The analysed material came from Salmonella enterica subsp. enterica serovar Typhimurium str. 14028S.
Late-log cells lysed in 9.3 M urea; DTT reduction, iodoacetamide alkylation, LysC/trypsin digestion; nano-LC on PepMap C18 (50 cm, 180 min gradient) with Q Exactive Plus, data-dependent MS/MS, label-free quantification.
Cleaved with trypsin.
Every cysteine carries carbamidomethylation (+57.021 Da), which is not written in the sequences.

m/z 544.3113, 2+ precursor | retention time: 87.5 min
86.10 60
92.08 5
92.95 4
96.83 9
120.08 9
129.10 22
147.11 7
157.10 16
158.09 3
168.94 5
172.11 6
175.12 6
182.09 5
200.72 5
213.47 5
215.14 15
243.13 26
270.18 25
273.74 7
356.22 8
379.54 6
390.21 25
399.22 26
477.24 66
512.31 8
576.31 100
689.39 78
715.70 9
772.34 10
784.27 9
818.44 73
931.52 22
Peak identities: 175.12 = y1; 390.21 = y4; 477.24 = y5; 576.31 = y6; 689.39 = y7; 818.44 = y8; 931.52 = y9; 157.10 = b2; 270.18 = b3; 399.22 = b4; 512.31 = b5; 158.09 = y1-NH3; 129.10 = a2; 215.14 = internal LE-CO; 243.13 = internal LE; 356.22 = internal LEI; 86.10 = imm. L/I
Top candidate: GVLEIVSGASR 0.99
Modifications: none; Chemical formula: C46H82N14O16; Mass error: +4.3 ppm; Matched intensity: 85%; Cleavages seen: 7 of 10; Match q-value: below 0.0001